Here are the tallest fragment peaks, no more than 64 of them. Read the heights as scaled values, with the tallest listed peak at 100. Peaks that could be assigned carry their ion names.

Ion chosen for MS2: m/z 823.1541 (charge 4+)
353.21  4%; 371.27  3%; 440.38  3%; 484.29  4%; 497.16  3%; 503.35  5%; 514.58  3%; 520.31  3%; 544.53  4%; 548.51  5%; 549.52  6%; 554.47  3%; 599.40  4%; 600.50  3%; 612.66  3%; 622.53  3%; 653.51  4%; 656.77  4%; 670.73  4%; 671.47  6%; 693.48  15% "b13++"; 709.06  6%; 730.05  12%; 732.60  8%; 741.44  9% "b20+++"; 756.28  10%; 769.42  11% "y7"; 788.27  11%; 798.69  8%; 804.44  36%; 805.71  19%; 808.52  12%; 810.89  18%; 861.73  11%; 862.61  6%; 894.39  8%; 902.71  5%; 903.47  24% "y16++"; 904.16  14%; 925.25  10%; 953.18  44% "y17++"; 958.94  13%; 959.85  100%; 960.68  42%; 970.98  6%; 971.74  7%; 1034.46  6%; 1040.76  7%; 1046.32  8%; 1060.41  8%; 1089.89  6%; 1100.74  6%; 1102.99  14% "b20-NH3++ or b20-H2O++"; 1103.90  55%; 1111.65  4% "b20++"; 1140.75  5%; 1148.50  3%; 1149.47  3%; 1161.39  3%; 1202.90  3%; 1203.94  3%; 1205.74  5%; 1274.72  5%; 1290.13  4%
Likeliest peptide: SGLVHISEVADNYVENVEEHLSVGDEVDVK(+8), probable
Modifications: a heavy SILAC label on K30
Chemical formula: C135[13C]6H221N35[15N]2O53
Error: -0.1 ppm
Matched intensity: 18%
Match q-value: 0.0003
Neutral mass: 3288.587 Da

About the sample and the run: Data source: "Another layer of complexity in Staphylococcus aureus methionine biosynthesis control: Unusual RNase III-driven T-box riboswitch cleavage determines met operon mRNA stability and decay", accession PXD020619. Material from Staphylococcus aureus subsp. aureus str. Newman was analysed. Digestion was done with trypsin. MS2 resolution: low (0.5 m/z tolerance).